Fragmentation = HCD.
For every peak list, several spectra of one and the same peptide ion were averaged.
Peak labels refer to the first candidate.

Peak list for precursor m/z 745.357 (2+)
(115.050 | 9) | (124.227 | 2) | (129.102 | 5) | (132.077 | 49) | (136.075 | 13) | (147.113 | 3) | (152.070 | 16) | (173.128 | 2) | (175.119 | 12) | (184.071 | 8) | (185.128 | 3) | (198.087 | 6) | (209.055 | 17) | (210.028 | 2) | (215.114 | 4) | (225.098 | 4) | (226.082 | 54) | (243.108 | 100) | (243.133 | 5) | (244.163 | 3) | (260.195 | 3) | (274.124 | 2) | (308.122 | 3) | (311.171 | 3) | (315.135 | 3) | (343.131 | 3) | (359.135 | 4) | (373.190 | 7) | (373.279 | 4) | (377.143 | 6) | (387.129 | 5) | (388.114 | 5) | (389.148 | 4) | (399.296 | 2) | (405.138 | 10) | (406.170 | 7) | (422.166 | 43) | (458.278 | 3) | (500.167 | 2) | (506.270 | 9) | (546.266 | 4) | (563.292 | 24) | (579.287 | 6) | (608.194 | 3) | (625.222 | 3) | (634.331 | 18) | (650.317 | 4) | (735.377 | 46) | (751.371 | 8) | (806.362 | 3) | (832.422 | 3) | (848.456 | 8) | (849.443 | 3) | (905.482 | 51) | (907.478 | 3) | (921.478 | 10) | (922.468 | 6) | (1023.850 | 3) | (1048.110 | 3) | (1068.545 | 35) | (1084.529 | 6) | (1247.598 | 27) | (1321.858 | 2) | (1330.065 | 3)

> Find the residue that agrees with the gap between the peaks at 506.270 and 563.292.
For a gap of 57.022, the match is glycine (G), with residue mass 57.021.

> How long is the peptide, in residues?
13 residues in total.

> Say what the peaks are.
- Imm-Y, 136.075
- y1, 175.119
- a2, 215.114
- b2-H2O, 225.098
- b2-NH3, 226.082
- b2, 243.108
- int(QY(ox)), 308.122
- int(Y(ox)Y-CO), 315.135
- int(Y(ox)Y), 343.131
- b3-NH3, 405.138
- b3, 422.166
- y4, 506.270
- y5-NH3, 546.266
- y5, 563.292
- b5-NH3, 625.222
- y6, 634.331
- y7, 735.377
- y8, 848.456
- y9, 905.482
- y10, 1068.545
- y11, 1247.598

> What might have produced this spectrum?
  NQY(ox)YGITAGPAYR | 0.99

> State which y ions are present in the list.
y1, y4, y5, y6, y7, y8, y9, y10 and y11.

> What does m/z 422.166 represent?
The m/z 422.166 peak is b3, meaning the first 3 residues (NQY), charge 1+.

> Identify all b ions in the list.
b2 and b3.